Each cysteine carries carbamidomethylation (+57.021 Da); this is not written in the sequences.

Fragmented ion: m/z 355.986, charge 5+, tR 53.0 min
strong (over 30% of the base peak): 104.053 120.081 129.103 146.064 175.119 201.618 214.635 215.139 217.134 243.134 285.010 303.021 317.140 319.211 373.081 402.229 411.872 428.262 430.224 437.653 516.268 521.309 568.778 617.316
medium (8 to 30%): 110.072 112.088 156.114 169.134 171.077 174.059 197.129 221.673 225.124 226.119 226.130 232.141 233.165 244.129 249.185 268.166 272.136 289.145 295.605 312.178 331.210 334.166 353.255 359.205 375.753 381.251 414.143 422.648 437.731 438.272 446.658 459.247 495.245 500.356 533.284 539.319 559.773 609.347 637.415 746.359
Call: RCILPFDKETGFHR, confident
Molecular formula: C79H122N24O21S
Monoisotopic mass: 1774.8937 Da
Intensity explained: 35%
Protein: SRA stem-loop-interacting RNA-binding protein, mitochondrial (SLIRP, Q9GZT3)
Residues: 47-60
Precursor neutral mass: 1774.894 Da
Residues whose order the peaks leave open: R1-C2
Peaks accounted for:
- imm H, 110.072
- imm R-17, 112.088
- imm F, 120.081
- y1, 175.119
- a2, 289.145
- y2, 312.178
- b2, 317.140
- a3, 402.229
- y10^3+, 411.872
- b3, 430.224
- y7^2+, 437.731
- y3, 459.247
- y8^2+, 495.245
- y4, 516.268
- y9-18^2+, 559.773
- y9^2+, 568.778
- y5, 617.316
- y6, 746.359

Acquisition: The analysed material came from Homo sapiens. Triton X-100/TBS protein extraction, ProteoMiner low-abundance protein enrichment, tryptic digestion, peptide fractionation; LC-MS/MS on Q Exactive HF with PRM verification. The sample: material: bladder tissue; method: LC-MS/MS, Q Exactive HF. Proteolytic enzyme: trypsin. The technique used to fragment the peptides was HCD.